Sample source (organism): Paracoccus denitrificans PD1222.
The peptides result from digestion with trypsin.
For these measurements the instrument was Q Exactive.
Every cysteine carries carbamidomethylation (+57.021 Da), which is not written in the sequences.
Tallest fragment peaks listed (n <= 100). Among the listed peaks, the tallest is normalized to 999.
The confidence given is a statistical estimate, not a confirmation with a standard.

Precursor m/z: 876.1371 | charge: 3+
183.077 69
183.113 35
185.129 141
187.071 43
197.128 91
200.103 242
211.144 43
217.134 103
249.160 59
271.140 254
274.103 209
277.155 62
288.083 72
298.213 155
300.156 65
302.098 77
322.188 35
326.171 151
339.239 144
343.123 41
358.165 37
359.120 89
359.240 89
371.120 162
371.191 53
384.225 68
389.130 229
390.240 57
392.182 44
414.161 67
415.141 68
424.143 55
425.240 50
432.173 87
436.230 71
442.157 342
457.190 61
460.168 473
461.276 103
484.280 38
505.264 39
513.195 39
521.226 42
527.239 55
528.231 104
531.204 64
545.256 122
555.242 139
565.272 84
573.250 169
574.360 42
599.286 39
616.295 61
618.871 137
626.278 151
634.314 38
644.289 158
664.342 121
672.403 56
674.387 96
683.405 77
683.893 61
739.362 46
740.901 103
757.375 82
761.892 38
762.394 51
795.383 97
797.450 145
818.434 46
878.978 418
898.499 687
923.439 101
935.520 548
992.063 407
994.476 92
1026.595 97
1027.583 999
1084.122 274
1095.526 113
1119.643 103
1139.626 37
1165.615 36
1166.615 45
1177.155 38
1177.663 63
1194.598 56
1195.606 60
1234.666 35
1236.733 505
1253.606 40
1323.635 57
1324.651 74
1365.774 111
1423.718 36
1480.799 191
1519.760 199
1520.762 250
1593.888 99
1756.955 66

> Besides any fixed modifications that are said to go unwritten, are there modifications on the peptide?
No, there is none to report.

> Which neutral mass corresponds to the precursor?
Applying (m/z − 1.00728) × 3 yields 2625.389 Da.

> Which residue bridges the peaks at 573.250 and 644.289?
The spacing of 71.039 matches alanine (A), whose residue mass is 71.037.

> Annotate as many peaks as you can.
{"359.240": "y3 +ALR", "672.403": "y6 +ALE", "898.499": "y8 +PE", "1026.595": "y9 +K", "1236.733": "y11 +PL", "618.871": "y11^2", "1365.774": "y12 +E", "1480.799": "y13 +D", "740.901": "y13^2", "1593.888": "y14 +L", "797.450": "y14^2", "1756.955": "y15 +Y", "878.978": "y15^2", "935.520": "y16^2 +L", "992.063": "y17^2 +I", "1027.583": "y18^2 +A", "1084.122": "y19^2 +I", "1119.643": "y20^2 +A", "1177.155": "y21^2 +D", "1234.666": "y22^2 +D", "274.103": "b3 +TGD", "389.130": "b4 +D", "460.168": "b5 +A", "573.250": "b6 +I", "644.289": "b7 +A", "757.375": "b8 +I", "674.387": "y12-H2O^2", "371.120": "b4-H2O", "442.157": "b5-H2O", "555.242": "b6-H2O", "626.278": "b7-H2O", "739.362": "b8-H2O", "432.173": "a5", "545.256": "a6", "616.295": "a7", "185.129": "int(AI)", "187.071": "int(DA)", "211.144": "int(PL)", "249.160": "int(LY-CO)", "277.155": "int(LY)", "288.083": "int(GDD)", "298.213": "int(IAI)", "300.156": "int(DAI)", "302.098": "int(DDA)", "339.239": "int(PLK)", "359.120": "int(GDDA)", "371.191": "int(DAIA)", "390.240": "int(ILY)", "392.182": "int(YLD)", "461.276": "int(AILY)", "505.264": "int(LYLD)", "521.226": "int(YLDE)", "1177.663": "y21^2 isotope"}

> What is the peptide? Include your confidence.
TGDDAIAILYLDEPLKPEALEALR
Assignment confidence: 99%
Other possibilities: -